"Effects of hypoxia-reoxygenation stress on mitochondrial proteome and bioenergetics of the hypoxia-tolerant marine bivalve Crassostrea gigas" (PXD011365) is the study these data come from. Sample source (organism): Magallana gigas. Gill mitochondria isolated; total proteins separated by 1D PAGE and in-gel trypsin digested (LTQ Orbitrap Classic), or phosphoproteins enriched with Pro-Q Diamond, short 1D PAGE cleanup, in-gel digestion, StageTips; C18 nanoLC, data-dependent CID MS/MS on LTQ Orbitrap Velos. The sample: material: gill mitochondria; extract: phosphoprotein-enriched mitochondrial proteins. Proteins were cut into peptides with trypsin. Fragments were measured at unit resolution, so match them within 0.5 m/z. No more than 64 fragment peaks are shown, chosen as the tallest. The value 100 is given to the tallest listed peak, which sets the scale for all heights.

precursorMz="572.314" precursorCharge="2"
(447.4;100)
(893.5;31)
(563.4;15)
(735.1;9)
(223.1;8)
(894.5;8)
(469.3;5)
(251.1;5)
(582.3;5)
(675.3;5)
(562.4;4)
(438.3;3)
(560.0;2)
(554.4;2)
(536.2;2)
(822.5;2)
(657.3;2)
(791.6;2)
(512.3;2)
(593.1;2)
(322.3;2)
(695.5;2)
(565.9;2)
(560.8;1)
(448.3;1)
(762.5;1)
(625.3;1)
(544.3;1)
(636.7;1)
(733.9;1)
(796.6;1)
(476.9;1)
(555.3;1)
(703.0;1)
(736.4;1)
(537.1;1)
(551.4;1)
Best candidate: SYPTLLFFR - very strong
Formula: C57H82N12O13 | Explained intensity: 81% | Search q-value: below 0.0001 | Stretches of unproven order: S1-Y2, P3-L5, F8-R9
Peak annotations: {"447.4": "y7++", "893.5": "y7", "563.4": "prec-H2O++", "223.1": "a2", "894.5": "y7 isotope", "469.3": "y3", "251.1": "b2", "582.3": "y4", "675.3": "b6", "562.4": "b5", "438.3": "y7-H2O++", "822.5": "b7"}